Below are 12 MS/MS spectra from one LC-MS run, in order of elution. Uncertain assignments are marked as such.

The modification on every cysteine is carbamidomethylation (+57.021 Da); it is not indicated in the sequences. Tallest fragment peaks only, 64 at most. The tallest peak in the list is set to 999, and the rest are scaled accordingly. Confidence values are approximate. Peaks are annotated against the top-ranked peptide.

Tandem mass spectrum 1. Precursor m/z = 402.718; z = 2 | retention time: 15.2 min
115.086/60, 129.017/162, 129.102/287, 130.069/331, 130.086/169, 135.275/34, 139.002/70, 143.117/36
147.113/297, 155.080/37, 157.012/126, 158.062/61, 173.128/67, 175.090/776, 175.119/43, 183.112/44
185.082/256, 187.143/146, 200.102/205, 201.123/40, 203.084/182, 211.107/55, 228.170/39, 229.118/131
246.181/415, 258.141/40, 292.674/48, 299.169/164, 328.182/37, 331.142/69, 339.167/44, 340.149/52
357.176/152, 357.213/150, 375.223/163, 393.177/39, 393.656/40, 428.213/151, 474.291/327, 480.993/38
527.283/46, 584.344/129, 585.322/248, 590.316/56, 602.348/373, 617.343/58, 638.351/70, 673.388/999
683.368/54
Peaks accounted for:
* 147.113 = y(1)
* 246.181 = y(2)
* 375.223 = y(3)
* 474.291 = y(4)
* 602.348 = y(5)
* 673.388 = y(6)
* 203.084 = b(2)
* 331.142 = b(3)
* 129.102 = y(1)-H2O
* 130.086 = y(1)-NH3
* 228.170 = y(2)-H2O
* 357.213 = y(3)-H2O
* 584.344 = y(5)-H2O
* 585.322 = y(5)-NH3
* 292.674 = y(5)-H2O++
* 175.090 = a(2)
* 200.102 = int AQ
* 201.123 = int VE-CO
* 211.107 = int VE-H2O
* 229.118 = int VE
* 299.169 = int AQV
* 339.167 = int QVE-H2O
* 357.176 = int QVE
* 428.213 = int AQVE
Suggested sequence: MAQVEVK
Estimated probability: 99%
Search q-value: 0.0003 | Organism: Canis lupus

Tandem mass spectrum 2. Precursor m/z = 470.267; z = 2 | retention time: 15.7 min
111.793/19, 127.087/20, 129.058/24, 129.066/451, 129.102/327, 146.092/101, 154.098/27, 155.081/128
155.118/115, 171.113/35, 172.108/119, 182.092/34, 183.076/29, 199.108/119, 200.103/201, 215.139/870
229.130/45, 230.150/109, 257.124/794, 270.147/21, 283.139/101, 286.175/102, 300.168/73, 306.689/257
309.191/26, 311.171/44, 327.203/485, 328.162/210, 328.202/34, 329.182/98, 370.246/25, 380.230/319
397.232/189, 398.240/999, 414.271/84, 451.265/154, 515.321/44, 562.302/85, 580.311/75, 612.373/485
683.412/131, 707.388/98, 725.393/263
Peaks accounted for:
* 215.139 = y(2)
* 286.175 = y(3)
* 414.271 = y(4)
* 515.321 = y(5)
* 612.373 = y(6)
* 306.689 = y(6)++
* 683.412 = y(7)
* 129.066 = b(2)
* 257.124 = b(3)
* 328.162 = b(4)
* 725.393 = b(8)
* 397.232 = y(8)-H2O++
* 707.388 = b(8)-H2O
* 229.130 = a(3)
* 300.168 = a(4)
* 171.113 = int PT-CO
* 172.108 = int AQ-CO
* 199.108 = int PT
* 200.103 = int AQ
* 230.150 = int TK
* 270.147 = int APT
* 309.191 = int PTK-H2O
* 327.203 = int PTK
* 398.240 = int APTK
Suggested sequence: GAQAPTKAPV
Estimated probability: 99%
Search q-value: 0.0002

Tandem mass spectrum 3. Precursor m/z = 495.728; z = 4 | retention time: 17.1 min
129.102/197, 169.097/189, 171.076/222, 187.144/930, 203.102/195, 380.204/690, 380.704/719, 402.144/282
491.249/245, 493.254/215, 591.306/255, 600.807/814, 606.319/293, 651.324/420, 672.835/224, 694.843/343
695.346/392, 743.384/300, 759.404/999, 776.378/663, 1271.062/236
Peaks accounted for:
* 606.319 = y(5)
* 743.384 = y(6)
* 493.254 = y(8)++
* 600.807 = y(10)++
* 651.324 = y(11)++
* 694.843 = y(12)++
* 695.346 = y(12)++ isotope
Suggested sequence: ACCTVSTSQELHKDTSR
Estimated probability: 90%
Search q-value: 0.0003

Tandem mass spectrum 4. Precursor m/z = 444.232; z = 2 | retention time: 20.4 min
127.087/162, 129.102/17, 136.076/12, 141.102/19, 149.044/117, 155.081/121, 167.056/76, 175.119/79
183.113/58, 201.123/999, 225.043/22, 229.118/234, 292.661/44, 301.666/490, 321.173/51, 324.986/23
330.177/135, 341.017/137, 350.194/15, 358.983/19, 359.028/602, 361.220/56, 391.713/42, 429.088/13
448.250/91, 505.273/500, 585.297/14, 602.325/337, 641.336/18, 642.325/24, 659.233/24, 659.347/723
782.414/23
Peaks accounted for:
* 175.119 = y(1)
* 361.220 = y(3)
* 448.250 = y(4)
* 505.273 = y(5)
* 602.325 = y(6)
* 301.666 = y(6)++
* 659.347 = y(7)
* 330.177 = y(7)++
* 229.118 = b(2)
* 585.297 = y(6)-NH3
* 292.661 = y(6)-H2O++
* 641.336 = y(7)-H2O
* 642.325 = y(7)-NH3
* 321.173 = y(7)-H2O++
* 201.123 = a(2)
* 127.087 = int GP-CO
* 155.081 = int GP
Suggested sequence: DLGPGSSVR
Estimated probability: 99%
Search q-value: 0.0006

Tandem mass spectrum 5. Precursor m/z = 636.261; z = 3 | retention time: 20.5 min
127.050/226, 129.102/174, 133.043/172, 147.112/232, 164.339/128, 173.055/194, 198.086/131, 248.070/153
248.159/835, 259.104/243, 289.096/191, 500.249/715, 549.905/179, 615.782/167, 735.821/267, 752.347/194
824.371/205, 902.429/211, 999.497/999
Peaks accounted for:
* 147.112 = y(1)
* 248.159 = y(2)
* 902.429 = y(7)
* 999.497 = y(8)
* 500.249 = y(8)++
* 615.782 = y(10)++
* 173.055 = b(2)
* 129.102 = y(1)-H2O
* 735.821 = y(12)-NH3++
* 248.070 = int SC
* 289.096 = int CQ
* 133.043 = imm C(cam)
Suggested sequence: GDSCQECAPGYYRDTK
Estimated probability: 90%
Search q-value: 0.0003

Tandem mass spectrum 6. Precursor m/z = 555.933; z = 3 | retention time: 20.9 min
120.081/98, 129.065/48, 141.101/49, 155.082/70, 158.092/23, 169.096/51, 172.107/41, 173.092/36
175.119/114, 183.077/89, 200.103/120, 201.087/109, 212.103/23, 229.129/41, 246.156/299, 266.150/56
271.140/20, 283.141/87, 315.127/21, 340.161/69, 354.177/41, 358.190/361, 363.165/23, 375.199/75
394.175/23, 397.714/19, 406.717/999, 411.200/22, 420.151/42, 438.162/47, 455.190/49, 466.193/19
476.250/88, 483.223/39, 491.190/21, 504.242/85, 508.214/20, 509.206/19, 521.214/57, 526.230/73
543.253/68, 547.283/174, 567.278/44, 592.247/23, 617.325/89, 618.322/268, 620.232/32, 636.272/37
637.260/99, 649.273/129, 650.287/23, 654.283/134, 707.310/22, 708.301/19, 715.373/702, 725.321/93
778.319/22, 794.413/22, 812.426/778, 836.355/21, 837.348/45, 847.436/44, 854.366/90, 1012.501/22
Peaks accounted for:
* 175.119 = y(1)
* 246.156 = y(2)
* 375.199 = y(3)
* 476.250 = y(4)
* 547.283 = y(5)
* 618.322 = y(6)
* 715.373 = y(7)
* 358.190 = y(7)++
* 812.426 = y(8)
* 406.717 = y(8)++
* 1012.501 = y(10)
* 200.103 = b(2)
* 315.127 = b(3)
* 526.230 = b(6)
* 654.283 = b(7)
* 725.321 = b(8)
* 854.366 = b(9)
* 158.092 = y(1)-NH3
* 229.129 = y(2)-NH3
* 794.413 = y(8)-H2O
* 397.714 = y(8)-H2O++
* 183.077 = b(2)-NH3
* 508.214 = b(6)-H2O
* 636.272 = b(7)-H2O
* 637.260 = b(7)-NH3
* 707.310 = b(8)-H2O
* 708.301 = b(8)-NH3
* 836.355 = b(9)-H2O
* 172.107 = a(2)
* 141.101 = int PA-CO
* 155.082 = int GP
* 169.096 = int PA
* 173.092 = int AT
* 201.087 = int AE
* 212.103 = int GPG
* 266.150 = int PPA
* 283.141 = int PGQ
* 340.161 = int GPGQ
* 354.177 = int PGQA
* 483.223 = int PGQAE
* 567.278 = int PPAATE
Suggested sequence: AQDGPGQAEPPAATEAR
Estimated probability: 99%
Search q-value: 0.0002
Likely also present: EGFEGAACDR, 2+, precursor 556.23. Ions: y(4) 521.214, y(5) 592.247, y(6) 649.273, y(7) 778.319

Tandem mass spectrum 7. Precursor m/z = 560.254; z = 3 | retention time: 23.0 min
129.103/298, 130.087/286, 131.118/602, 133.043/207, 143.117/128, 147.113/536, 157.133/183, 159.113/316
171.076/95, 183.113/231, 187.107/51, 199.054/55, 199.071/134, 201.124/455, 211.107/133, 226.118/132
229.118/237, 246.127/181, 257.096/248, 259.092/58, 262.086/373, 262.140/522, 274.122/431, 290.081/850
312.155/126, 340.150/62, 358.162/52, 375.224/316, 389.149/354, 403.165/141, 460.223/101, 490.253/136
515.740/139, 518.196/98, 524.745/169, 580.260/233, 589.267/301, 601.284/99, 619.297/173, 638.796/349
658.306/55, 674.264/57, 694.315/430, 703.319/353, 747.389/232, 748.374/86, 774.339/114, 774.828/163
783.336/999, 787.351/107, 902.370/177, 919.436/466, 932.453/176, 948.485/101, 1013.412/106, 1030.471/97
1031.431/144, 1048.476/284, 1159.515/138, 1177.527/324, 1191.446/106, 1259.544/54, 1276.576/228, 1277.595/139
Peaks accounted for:
* 147.113 = y(1)
* 262.140 = y(2)
* 375.224 = y(3)
* 490.253 = y(4)
* 619.297 = y(5)
* 747.389 = y(6)
* 919.436 = y(8)
* 460.223 = y(8)++
* 1048.476 = y(9)
* 524.745 = y(9)++
* 1177.527 = y(10)
* 589.267 = y(10)++
* 638.796 = y(11)++
* 703.319 = y(12)++
* 783.336 = y(13)++
* 274.122 = b(2)
* 403.165 = b(3)
* 129.103 = y(1)-H2O
* 130.087 = y(1)-NH3
* 601.284 = y(5)-H2O
* 1030.471 = y(9)-H2O
* 515.740 = y(9)-H2O++
* 1159.515 = y(10)-H2O
* 580.260 = y(10)-H2O++
* 694.315 = y(12)-H2O++
* 774.339 = y(13)-H2O++
* 774.828 = y(13)-NH3++
* 246.127 = a(2)
* 201.124 = int EV-CO
* 211.107 = int EV-H2O
* 229.118 = int EV
* 259.092 = int EE
* 262.086 = int CE-CO
* 290.081 = int CE
* 340.150 = int EVE-H2O
* 358.162 = int EVE
* 389.149 = int CEV
* 133.043 = imm C(cam)
Suggested sequence: ICEVEEGDKEDIDK
Estimated probability: 99%
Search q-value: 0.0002 | Organism: Canis lupus

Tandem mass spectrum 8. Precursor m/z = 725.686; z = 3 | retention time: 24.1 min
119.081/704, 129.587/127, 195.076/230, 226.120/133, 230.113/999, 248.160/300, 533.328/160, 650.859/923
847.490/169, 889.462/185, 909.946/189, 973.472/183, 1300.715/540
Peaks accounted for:
* 248.160 = y(2)
* 533.328 = y(5)
* 847.490 = y(8)
* 1300.715 = y(12)
* 650.859 = y(12)++
* 973.472 = y(18)++
* 230.113 = b(2)
* 226.120 = int PQ
Suggested sequence: TQESGEQDPQEVGKESVVTK
Estimated probability: 90%
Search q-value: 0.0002

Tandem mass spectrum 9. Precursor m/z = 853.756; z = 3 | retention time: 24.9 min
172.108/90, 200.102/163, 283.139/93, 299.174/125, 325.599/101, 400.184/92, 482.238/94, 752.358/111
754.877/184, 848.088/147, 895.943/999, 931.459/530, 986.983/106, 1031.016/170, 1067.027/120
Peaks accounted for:
* 754.877 = y(16)++
* 895.943 = y(19)++
* 931.459 = y(20)++
* 1031.016 = y(22)++
* 200.102 = b(2)
* 299.174 = b(3)
* 986.983 = y(21)-NH3++
* 752.358 = b(8)-NH3
* 172.108 = a(2)
* 848.088 = p-NH3+++
* 283.139 = int PGQ
* 400.184 = int EAAQ
Suggested sequence: QAVEAAQAPGQPEAGAGREPSGPGQAK
Estimated probability: 60%
Close rivals: anything else - 40%

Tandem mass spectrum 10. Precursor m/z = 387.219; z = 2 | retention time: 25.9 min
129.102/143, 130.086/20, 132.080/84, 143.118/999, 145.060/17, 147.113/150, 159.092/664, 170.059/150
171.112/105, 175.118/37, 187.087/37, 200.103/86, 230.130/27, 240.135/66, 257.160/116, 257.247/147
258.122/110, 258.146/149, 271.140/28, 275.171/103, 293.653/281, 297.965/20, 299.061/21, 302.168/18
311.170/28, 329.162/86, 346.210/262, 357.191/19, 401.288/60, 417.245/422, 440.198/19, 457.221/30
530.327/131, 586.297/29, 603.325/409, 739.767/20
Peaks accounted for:
* 147.113 = y(1)
* 275.171 = y(2)
* 346.210 = y(3)
* 417.245 = y(4)
* 603.325 = y(5)
* 302.168 = y(5)++
* 171.112 = b(2)
* 357.191 = b(3)
* 129.102 = y(1)-H2O
* 130.086 = y(1)-NH3
* 257.160 = y(2)-H2O
* 258.146 = y(2)-NH3
* 586.297 = y(5)-NH3
* 293.653 = y(5)-NH3++
* 143.118 = a(2)
* 200.103 = int AQ
* 230.130 = int WA-CO
* 258.122 = int WA
* 271.140 = int AAQ
* 329.162 = int WAA
* 457.221 = int WAAQ
* 159.092 = imm W
Suggested sequence: GLWAAQK
Estimated probability: 99%
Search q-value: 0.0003 | Organism: Canis lupus

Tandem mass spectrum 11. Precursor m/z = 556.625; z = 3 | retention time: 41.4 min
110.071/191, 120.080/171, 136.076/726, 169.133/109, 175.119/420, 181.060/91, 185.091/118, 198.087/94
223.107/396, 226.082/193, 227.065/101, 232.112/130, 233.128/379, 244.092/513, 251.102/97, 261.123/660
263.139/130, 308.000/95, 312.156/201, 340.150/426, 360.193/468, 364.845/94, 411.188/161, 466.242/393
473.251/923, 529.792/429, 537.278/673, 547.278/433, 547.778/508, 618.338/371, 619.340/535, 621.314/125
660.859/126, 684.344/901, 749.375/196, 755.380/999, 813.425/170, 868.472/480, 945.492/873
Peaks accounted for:
* 175.119 = y(1)
* 621.314 = y(5)
* 749.375 = y(6)
* 945.492 = y(8)
* 473.251 = y(8)++
* 529.792 = y(9)++
* 660.859 = y(11)++
* 251.102 = b(2)
* 223.107 = a(2)
* 360.193 = int PYV
* 136.076 = imm Y
Suggested sequence: YSPYVLPVQCTGKR
Estimated probability: 99%
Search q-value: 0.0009
Likely also present: QDIAFAYQR, 2+, precursor 556.28. Ions: b(2) 244.092, y(3) 466.242, y(4) 537.278, y(5) 684.344, y(6) 755.380, y(7) 868.472

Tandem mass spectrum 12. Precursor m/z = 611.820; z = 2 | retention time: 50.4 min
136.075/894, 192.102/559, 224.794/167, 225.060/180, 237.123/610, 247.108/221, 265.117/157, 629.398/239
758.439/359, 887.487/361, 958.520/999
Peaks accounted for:
* 629.398 = y(5)
* 758.439 = y(6)
* 887.487 = y(7)
* 958.520 = y(8)
* 265.117 = b(2)
* 247.108 = b(2)-H2O
* 237.123 = a(2)
* 136.075 = imm Y
Suggested sequence: YTAEEIEVLR
Estimated probability: 90%
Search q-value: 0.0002

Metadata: In terms of species, the sample is from Canis lupus familiaris. Recorded for this sample: strain: MDCK; material: small extracellular vesicles (100,000 g pellet) from conditioned medium; medium: culture medium without fetal bovine serum. Digestion enzyme: trypsin. MS instrument: Q Exactive.